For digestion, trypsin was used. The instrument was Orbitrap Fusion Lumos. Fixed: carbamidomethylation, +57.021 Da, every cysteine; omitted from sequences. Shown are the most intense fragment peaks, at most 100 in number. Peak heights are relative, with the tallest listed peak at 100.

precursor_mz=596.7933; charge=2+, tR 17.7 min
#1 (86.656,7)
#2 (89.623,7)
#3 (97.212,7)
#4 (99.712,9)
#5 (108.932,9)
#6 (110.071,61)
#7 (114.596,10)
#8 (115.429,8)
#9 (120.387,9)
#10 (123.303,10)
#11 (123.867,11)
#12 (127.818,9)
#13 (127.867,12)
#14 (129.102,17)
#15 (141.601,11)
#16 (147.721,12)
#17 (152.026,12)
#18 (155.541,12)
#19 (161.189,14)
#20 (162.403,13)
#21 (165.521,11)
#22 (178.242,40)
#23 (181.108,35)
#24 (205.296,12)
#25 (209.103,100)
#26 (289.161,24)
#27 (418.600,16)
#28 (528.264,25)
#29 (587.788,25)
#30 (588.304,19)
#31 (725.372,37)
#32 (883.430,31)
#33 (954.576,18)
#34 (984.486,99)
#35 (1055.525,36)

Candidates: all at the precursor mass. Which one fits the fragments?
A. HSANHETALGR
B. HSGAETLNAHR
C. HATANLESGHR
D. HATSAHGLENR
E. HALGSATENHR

D - HATSAHGLENR. b and y ions that find a matching peak: 2 for A, 2 for B, 5 for C, 8 for D and 4 for E.

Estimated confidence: 0.99
Fragment annotation:
289.161 y2+ +NR
588.304 y5+ +GLE
725.372 y6+ +H
883.430 y8+ +SA
984.486 y9+ +T
1055.525 y10+ +A
528.264 y10++
209.103 b2+ +HA
181.108 a2+
587.788 p-H2O++
110.071 imm(H)